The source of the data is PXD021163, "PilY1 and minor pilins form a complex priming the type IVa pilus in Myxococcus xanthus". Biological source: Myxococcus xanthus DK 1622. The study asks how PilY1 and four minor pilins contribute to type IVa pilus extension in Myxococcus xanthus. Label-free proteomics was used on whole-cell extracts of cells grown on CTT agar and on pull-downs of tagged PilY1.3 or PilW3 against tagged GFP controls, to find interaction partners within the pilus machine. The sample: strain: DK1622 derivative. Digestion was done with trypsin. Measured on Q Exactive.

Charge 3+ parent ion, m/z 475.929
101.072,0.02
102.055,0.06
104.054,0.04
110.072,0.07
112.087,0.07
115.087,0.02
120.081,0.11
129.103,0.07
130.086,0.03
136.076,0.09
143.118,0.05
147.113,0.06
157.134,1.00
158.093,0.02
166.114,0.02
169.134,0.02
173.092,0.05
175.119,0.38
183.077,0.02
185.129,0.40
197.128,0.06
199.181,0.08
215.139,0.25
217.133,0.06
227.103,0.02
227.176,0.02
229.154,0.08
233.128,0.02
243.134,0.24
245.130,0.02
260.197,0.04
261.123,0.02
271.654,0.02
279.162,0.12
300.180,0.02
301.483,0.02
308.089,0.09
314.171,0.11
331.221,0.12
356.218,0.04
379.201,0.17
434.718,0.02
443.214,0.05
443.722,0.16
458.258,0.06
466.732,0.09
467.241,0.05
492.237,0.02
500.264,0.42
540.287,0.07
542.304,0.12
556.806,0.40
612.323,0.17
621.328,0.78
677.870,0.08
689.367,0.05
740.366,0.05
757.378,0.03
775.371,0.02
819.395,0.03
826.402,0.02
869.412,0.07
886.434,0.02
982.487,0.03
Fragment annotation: {"y1 +R": 175.119, "y2 +R": 331.221, "y2^2": 166.114, "y4^2 +PE": 279.162, "y6^2 +AE": 379.201, "y7 +E": 886.434, "y7^2": 443.722, "y8^2 +I": 500.264, "y9^2 +I": 556.806, "y10^2 +E": 621.328, "y11^2 +L": 677.870, "b2 +AL": 185.129, "b3 +E": 314.171, "y1-17": 158.093, "y4-17": 540.287, "y6-17": 740.366, "y7-17": 869.412, "y7-18^2": 434.718, "y8-17": 982.487, "y10-18^2": 612.323, "a2": 157.134, "II-28 internal": 199.181, "LE-28 internal": 215.139, "EP internal": 227.103, "II internal": 227.176, "LE internal": 243.134, "LEI internal": 356.218, "IEAE internal": 443.214, "immonium E": 102.055, "immonium R-17": 112.087}
Hits:
* ALEIIEAEPERR - firm, 99%
Modifications: none; Formula: C61H104N18O21; Calculated mass: 1424.7623 Da; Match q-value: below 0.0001; Protein's organism: Myxococcus xanthus; Measured neutral mass: 1424.765 Da; Stretches of unproven order: A7-E8, P9-E10